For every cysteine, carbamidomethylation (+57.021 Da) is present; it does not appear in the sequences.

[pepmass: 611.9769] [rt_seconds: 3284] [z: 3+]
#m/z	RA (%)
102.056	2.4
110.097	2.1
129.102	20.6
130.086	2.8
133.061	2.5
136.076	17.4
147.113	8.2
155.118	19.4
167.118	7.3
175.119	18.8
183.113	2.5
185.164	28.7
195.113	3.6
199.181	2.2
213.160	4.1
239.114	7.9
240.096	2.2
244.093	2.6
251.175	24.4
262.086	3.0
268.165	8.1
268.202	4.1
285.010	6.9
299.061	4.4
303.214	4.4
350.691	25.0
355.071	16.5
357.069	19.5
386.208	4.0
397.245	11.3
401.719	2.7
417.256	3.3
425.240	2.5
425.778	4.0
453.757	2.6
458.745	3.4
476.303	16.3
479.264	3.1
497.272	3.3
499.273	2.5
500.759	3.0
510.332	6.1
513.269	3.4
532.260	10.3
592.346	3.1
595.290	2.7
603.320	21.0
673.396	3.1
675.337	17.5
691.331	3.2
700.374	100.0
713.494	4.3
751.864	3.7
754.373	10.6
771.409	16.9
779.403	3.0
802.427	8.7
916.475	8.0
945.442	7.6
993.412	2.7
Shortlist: {"(+26.02)-LKEIYENM(+15.99)APGENKR": "high"}
Theoretical neutral mass: 1832.9091 Da; Taxon: Homo sapiens; Precursor neutral mass: 1832.909 Da; Residues the ladder does not order: L1-K2, G11-E12
Peak identities: 700.374 (y6); 350.691 (y6²⁺); 251.175 (b2-NH3); 603.320 (y5); 175.119 (y1); 136.076 (imm Y); 771.409 (y7); 397.245 (b3); 754.373 (y7-NH3); 532.260 (b8²⁺); 802.427 (b6); 916.475 (b7); 510.332 (b4); 303.214 (y2); 268.202 (b2); 386.208 (y7²⁺); 458.745 (b7²⁺); 417.256 (y3); 673.396 (b5); 262.086 (internal NM(+15.99)); 401.719 (b6²⁺); 244.093 (internal EN); 102.056 (imm E)

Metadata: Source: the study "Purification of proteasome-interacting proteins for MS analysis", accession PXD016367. Material from Homo sapiens was analysed. Experimental condition: strain: HCT116; material: cells; genotype: PSMD6-EGFP-3xFLAG knock-in (homozygous); treatment: formaldehyde cross-linking 0.2%; extract: anti-FLAG pull-down, FLAG peptide elution. Enzymatic digestion was performed using trypsin. Acquisition details: instrument Q Exactive, fragmentation HCD.